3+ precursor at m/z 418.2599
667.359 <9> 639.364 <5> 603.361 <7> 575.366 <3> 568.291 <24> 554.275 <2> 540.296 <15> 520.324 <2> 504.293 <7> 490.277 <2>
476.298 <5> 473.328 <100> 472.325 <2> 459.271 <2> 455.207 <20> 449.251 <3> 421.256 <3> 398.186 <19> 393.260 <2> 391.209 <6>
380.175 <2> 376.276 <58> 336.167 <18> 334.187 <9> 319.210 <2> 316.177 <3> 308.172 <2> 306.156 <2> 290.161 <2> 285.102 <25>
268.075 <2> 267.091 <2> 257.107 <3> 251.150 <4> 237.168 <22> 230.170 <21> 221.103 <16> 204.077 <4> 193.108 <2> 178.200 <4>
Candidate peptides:
1. M[+15.9949]HLGLVIPK[+229.1629] 90%
2. MH[+15.9949]LGLVIPK[+229.1629] 10%
The site of the modification is ambiguous.
PTMs: oxidation on M1 and a TMT 6/10/11-plex tag on K9
Chemical formula: C55[13C]4H102N13[15N]O13S
Monoisotopic mass: 1251.7576 Da
Bonds covered: 7 of 8
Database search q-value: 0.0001
Protein match: Aspartyl/asparaginyl beta-hydroxylase (Asph, Q8BSY0)
Residues: 672-680
Protein's organism: Mus musculus
Measured neutral mass: 1251.758 Da
Labelled peaks, assuming the first: 221.103 -> b2-CH4SO, 230.170 -> whole tag, 237.168 -> y2++, 251.150 -> internal-HL, 257.107 -> a2, 267.091 -> b2-H2O, 285.102 -> b2, 308.172 -> internal-HLG, 334.187 -> b6++, 376.276 -> y1, 380.175 -> b3-H2O, 391.209 -> b4-CH4SO, 398.186 -> b3, 421.256 -> internal-HLGL, 455.207 -> b4, 473.328 -> y2, 504.293 -> b5-CH4SO, 540.296 -> a5, 568.291 -> b5, 603.361 -> b6-CH4SO, 639.364 -> a6, 667.359 -> b6

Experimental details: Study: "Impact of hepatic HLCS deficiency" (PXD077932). The sample was obtained from Mus musculus. Conditions of this sample: run type: fraction series; material: liver; genotype: Hlcs floxed; time: 24 h fasted; tmt mix: eGFP-injected control and iCre-injected Hlcs liver knockout; fraction: 5. Protease for the digest: trypsin. MS2 spectra: HCD, acquired on Orbitrap Fusion Lumos.